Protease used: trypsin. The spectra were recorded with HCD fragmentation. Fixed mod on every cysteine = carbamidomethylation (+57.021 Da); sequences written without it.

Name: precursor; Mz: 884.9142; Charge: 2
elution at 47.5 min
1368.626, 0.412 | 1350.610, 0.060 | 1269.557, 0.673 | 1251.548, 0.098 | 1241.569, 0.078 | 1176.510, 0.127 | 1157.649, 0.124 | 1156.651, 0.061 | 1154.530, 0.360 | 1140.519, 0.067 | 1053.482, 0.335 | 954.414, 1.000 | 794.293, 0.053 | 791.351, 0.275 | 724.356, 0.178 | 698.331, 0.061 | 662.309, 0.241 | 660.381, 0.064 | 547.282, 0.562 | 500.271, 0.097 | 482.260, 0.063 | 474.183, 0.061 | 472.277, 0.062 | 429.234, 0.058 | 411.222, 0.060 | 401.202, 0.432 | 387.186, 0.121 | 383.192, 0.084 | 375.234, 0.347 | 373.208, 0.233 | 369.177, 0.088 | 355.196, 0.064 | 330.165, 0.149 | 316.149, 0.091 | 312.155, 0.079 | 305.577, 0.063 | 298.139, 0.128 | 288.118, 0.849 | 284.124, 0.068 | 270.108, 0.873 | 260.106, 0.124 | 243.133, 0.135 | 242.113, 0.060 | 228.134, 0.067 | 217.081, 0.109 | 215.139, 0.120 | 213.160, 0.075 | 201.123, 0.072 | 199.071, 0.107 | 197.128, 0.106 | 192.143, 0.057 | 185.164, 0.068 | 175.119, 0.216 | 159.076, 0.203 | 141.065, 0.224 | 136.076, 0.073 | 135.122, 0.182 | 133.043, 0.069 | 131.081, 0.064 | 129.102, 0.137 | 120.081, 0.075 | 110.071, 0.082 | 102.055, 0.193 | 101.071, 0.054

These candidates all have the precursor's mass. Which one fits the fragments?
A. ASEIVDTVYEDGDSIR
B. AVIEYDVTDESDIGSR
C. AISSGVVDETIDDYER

ASEIVDTVYEDGDSIR, choice A. Matches (b and y ions) = 14 for A, 2 for B and 1 for C.

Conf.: 99%
Annotated peaks: 954.414 y8 | 270.108 b3-18 | 288.118 b3 | 1269.557 y11 | 547.282 y5 | 401.202 b4 | 1368.626 y12 | 1154.530 y10 | 375.234 y3 | 1053.482 y9 | 791.351 y7 | 662.309 y6 | 373.208 a4 | 141.065 b2-18 | 175.119 y1 | 159.076 b2 | 102.055 imm E | 330.165 int. SEI | 243.133 int. EI | 298.139 int. VDT-18 | 215.139 int. EI-28 | 217.081 int. SE | 199.071 int. SE-18 | 1251.548 y11-18 | 500.271 b5 | 316.149 int. VDT | 383.192 b4-18 | 312.155 int. SEI-18 | 213.160 int. IV | 136.076 imm Y | 201.123 int. TV | 185.164 int. IV-28 | 131.081 a2 | 482.260 b5-18 | 472.277 a5 | 698.331 b7-18 | 1350.610 y12-18 | 429.234 int. SEIV